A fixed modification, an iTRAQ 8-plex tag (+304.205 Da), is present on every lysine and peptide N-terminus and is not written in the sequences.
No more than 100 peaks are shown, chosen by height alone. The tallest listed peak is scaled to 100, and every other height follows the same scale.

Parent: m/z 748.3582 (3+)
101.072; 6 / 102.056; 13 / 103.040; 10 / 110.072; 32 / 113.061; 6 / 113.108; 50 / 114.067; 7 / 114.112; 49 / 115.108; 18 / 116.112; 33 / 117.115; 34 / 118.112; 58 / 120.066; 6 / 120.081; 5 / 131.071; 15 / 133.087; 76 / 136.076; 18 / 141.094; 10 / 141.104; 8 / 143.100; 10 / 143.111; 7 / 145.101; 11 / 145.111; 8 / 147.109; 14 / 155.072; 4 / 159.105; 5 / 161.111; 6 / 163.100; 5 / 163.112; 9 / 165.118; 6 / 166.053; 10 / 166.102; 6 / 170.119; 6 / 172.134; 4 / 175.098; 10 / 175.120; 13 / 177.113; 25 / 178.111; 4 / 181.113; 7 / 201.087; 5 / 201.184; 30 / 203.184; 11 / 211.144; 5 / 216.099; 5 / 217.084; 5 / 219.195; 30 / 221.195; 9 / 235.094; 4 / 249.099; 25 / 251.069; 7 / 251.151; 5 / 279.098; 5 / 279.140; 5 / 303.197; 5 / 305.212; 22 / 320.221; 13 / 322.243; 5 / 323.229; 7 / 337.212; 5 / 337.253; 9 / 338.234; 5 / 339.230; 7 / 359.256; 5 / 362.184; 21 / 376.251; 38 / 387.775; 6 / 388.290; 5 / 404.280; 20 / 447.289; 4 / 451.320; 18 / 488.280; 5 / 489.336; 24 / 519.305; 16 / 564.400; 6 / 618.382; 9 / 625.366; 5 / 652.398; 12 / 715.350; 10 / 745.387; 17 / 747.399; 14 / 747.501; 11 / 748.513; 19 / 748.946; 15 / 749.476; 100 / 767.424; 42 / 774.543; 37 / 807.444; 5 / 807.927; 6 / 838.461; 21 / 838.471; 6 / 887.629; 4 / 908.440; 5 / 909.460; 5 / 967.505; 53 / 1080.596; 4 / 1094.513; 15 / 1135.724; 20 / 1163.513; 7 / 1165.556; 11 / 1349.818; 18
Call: ALYDAELSQM(ox)QTHISDT - confident
PTMs: oxidation on M10
Calculated monoisotopic mass: 2242.0730 Da
Precursor error: -9.0 ppm
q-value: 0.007
Observed mass: 2242.053 Da
Specificity: one end was not made by the enzyme
What each peak is: [(235.094, "y2"), (1163.513, "y10"), (376.251, "b1"), (489.336, "b2"), (652.398, "b3"), (767.424, "b4"), (838.461, "b5"), (967.505, "b6"), (1080.596, "b7"), (102.056, "y1-H2O"), (217.084, "y2-H2O"), (101.072, "imm Q"), (110.072, "imm H"), (136.076, "imm Y"), (305.212, "tag ion"), (113.108, "reporter"), (114.112, "reporter"), (115.108, "reporter"), (116.112, "reporter"), (117.115, "reporter"), (118.112, "reporter")]

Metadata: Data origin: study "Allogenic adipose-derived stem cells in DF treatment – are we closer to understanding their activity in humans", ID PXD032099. Species of origin: Homo sapiens. Sample conditions: material: wound scraping; clinical group: neuropathic diabetic foot ulcer. The peptides result from digestion with trypsin. Measurements were performed with Q Exactive as the instrument. Multiply charged fragments may be listed at their singly charged m/z, since the data were charge-deconvoluted.